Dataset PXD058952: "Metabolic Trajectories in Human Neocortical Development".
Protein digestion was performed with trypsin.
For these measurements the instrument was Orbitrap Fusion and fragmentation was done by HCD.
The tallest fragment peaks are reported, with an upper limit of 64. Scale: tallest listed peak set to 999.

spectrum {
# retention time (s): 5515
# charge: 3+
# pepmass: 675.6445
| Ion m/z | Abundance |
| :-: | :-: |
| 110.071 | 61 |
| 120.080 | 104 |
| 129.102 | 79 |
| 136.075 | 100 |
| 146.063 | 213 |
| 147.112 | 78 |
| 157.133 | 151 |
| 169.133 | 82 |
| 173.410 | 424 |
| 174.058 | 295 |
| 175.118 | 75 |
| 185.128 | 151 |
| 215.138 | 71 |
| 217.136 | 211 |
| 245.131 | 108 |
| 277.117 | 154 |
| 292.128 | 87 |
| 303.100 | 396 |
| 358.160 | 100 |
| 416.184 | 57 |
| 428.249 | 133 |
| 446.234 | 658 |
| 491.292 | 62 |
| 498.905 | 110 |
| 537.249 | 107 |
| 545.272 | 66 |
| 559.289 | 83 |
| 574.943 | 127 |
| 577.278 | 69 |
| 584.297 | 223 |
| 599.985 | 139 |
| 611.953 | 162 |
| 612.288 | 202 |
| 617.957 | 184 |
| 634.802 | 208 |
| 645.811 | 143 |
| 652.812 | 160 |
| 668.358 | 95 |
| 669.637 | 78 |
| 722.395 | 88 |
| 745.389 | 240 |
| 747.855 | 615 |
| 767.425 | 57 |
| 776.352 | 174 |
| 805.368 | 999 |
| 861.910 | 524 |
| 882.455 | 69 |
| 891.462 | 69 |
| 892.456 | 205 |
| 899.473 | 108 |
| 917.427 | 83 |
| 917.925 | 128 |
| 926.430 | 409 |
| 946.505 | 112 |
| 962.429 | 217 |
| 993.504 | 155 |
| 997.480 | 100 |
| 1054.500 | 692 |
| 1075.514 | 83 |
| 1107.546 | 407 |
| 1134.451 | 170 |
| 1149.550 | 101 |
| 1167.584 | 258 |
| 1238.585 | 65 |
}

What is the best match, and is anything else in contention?
(+42.01)-MELDFGHFDERDKTSR
Certainty: near certain

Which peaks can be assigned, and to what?
110.071 (immonium H) | 120.080 (immonium F) | 146.063 (a1) | 174.058 (b1) | 175.118 (y1) | 303.100 (b2) | 358.160 (ELD internal) | 416.184 (b3) | 446.234 (y7²⁺) | 491.292 (y4) | 537.249 (y13³⁺) | 574.943 (y14³⁺) | 577.278 (y9²⁺) | 617.957 (y15³⁺) | 645.811 (y10²⁺) | 669.637 (precursor-H2O³⁺) | 745.389 (y6-NH3) | 747.855 (y12²⁺) | 805.368 (y13²⁺) | 861.910 (y14²⁺) | 891.462 (y7) | 917.427 (y15-H2O²⁺) | 917.925 (y15-NH3²⁺) | 926.430 (y15²⁺) | 1134.451 (b9)